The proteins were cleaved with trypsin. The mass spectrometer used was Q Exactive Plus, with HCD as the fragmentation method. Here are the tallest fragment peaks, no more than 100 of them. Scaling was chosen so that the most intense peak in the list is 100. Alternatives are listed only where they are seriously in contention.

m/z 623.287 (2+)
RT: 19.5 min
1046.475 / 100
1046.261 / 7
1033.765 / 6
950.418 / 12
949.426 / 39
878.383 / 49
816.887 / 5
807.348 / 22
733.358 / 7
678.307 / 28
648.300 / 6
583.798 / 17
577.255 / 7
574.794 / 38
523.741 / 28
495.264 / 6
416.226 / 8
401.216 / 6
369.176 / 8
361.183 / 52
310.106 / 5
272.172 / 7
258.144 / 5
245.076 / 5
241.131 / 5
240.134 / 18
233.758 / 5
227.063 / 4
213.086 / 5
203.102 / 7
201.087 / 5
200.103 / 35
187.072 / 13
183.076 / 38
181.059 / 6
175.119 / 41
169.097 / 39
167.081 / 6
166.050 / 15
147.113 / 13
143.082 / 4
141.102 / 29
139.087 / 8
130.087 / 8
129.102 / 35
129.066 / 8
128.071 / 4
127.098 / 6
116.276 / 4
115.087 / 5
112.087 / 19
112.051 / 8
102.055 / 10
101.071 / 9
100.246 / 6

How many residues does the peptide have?
12 residues long.

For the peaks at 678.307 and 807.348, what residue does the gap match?
A difference of 129.041 is observed; it matches glutamate (E), residue mass 129.043.

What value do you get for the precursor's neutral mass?
Result 1244.559 Da; calc: (m/z − 1.00728) × 2.

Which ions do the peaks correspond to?
immonium Q (101.071) | immonium E (102.055) | immonium R-NH3 (112.087) | AA-CO internal (115.087) | PA-CO internal (141.102) | AA internal (143.082) | PA internal (169.097) | y1 (175.119) | b2-NH3 (183.076) | GE internal (187.072) | b2 (200.103) | AE internal (201.087) | TT internal (203.102) | PAA internal (240.134) | y3 (361.183) | PAAE internal (369.176) | y10 2+ (523.741) | y5 (577.255) | y6 (678.307) | y7 (807.348) | y8 (878.383) | y9 (949.426) | y10 (1046.475)

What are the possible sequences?
AQPAAETTDGER [very strong, 99%]

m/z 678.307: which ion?
At m/z 678.307 the ion is y6, which denotes the last 6 residues (TTDGER), charge 1+.